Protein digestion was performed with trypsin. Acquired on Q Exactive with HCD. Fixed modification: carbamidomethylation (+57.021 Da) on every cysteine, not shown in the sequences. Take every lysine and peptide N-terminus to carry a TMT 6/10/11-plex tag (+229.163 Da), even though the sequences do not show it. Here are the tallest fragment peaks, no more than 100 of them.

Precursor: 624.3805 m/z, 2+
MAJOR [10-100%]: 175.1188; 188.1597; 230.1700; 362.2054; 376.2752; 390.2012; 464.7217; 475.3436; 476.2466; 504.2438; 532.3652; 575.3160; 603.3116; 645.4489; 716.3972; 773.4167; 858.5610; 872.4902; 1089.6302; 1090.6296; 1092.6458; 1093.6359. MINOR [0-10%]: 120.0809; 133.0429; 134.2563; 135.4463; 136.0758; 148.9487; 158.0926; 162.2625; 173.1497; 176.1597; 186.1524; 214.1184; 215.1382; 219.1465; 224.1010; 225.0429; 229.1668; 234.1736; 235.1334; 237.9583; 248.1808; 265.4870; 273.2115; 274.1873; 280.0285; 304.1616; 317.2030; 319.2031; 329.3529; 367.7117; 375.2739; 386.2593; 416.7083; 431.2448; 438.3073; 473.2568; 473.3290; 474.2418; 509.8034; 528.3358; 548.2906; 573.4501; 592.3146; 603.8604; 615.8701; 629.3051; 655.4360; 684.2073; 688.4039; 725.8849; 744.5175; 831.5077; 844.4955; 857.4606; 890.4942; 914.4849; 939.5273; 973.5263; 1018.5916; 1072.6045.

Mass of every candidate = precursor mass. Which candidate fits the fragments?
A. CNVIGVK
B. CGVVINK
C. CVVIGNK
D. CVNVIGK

The answer is A, CNVIGVK.

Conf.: almost certain, 99%
What each peak is: tag ion = 230.1700 | y3 = 532.3652 | b3 = 603.3116 | y1 = 376.2752 | b2 = 504.2438 | a3 = 575.3160 | y4 = 645.4489 | b4 = 716.3972 | b1 = 390.2012 | b5 = 773.4167 | a1 = 362.2054 | y2 = 475.3436 | a2 = 476.2466 | y6 = 858.5610 | b6 = 872.4902 | y5 = 744.5175 | p-NH3++ = 615.8701 | a4 = 688.4039 | a6 = 844.4955 | int. NV = 214.1184 | imm C(cam) = 133.0429